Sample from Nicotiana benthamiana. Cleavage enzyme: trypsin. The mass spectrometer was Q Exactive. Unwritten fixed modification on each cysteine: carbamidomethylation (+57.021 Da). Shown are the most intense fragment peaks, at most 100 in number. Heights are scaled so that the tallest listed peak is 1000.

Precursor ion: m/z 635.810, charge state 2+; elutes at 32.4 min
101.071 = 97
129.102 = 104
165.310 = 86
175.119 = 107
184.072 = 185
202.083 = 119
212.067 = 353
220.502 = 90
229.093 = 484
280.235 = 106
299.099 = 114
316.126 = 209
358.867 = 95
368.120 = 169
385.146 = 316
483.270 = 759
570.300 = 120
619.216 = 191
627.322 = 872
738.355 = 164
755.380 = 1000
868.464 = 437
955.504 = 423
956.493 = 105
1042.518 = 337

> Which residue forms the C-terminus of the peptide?
Arginine, R.

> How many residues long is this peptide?
13 residues long.

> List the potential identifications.
NNSSIQGSPGPGR - 0.99

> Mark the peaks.
755.380: y8 | 627.322: y7 | 483.270: y5 | 229.093: b2 | 868.464: y9 | 955.504: y10 | 212.067: b2-NH3 | 385.146: b4-H2O | 316.126: b3 | 184.072: int(NS-H2O) | 738.355: y8-NH3 | 570.300: y6 | 202.083: int(NS) | 299.099: b3-NH3 | 175.119: y1 | 101.071: imm(Q)

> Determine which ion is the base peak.
The m/z 755.380 peak is y8, meaning the last 8 residues (QGSPGPGR), charge 1+.

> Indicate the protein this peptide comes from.
Heterogeneous nuclear ribonucleoprotein 1-like (LOC104217335, A0A1U7VTY2, Nicotiana sylvestris), residues 94 to 106; it is shared, with other genes numbering 1.

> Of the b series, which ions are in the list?
b2 and b3.